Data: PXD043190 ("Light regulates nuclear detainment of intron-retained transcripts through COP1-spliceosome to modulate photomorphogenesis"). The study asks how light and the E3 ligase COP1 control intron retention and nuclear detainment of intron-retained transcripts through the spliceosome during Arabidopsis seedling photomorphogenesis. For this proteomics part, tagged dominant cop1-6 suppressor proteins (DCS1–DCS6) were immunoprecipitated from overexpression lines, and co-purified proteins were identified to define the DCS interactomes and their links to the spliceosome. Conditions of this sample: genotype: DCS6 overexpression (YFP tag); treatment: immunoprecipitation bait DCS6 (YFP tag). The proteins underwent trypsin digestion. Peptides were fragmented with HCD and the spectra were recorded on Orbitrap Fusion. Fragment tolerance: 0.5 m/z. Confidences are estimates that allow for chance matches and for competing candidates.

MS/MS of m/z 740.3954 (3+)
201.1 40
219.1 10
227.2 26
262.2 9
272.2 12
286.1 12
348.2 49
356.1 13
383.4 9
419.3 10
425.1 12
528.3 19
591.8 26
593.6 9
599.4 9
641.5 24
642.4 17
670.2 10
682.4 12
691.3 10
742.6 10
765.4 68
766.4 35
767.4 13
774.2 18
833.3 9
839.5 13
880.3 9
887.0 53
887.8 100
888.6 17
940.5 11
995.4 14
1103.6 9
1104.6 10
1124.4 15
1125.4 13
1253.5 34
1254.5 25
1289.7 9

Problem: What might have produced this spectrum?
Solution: AEFVPEEKDAYTVVIQKPR
Reliability: secure

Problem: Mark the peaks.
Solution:
201.1  b2
272.2  y2
348.2  b3
419.3  a4
528.3  y4
591.8  y15^3
641.5  y5
691.3  b12^2
774.2  y13^2
839.5  y7
887.0  y15^2
940.5  y8
1103.6  y9
1289.7  y11

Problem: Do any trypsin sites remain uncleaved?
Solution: Number missed: 1, directly after K8.

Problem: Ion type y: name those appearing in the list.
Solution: y2, y4, y5, y7, y8, y9, y11, y13 and y15.